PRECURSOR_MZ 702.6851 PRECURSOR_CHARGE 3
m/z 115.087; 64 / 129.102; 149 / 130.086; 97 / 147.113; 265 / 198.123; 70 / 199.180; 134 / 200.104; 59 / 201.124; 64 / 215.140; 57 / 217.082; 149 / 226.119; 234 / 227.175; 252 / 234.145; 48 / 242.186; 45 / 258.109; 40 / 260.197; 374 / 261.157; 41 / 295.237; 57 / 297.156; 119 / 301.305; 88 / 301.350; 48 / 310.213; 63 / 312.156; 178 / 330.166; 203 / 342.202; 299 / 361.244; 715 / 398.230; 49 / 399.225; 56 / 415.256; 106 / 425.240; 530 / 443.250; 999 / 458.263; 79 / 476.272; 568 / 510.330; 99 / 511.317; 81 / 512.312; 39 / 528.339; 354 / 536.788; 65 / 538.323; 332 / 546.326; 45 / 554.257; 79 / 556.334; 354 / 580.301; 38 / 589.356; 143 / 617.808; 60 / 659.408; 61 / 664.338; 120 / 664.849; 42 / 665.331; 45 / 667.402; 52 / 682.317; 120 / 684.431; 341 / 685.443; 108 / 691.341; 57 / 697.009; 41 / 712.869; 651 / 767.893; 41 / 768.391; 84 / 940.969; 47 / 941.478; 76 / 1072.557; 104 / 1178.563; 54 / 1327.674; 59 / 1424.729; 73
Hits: {"PQAQEQPPASPEALRGCGAAK": "90%"}
Monoisotopic mass: 2105.0324 Da
Error: +0.5 ppm
Bonds covered: 8 of 20
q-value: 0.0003
Source protein: Proline dehydrogenase 1, mitochondrial (Prodh, Q9WU79)
Position in protein: 23-43
Fragment assignments: 712.869 y15++; 147.113 y1+; 226.119 b2+; 129.102 y1-H2O+; 682.317 b6+; 664.338 y14++; 297.156 b3+; 1072.557 y11+; 130.086 y1-NH3+; 768.391 y16-NH3++; 554.257 b5+; 941.478 y19++ isotope; 1424.729 y15+; 198.123 a2+; 201.124 y2-NH3+; 200.104 GAA internal; 1327.674 y14+; 940.969 y19++; 697.009 p-NH3+++; 767.893 y16-H2O++; 580.301 y12++

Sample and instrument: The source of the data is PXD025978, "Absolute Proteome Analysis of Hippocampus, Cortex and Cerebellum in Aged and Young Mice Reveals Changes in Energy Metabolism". The sample was prepared from Mus musculus. The sample: strain: C57BL/10J; extract: SDS lysate, MED FASP LysC and trypsin digest. Digestion was done with trypsin. Acquired on Q Exactive HF with HCD.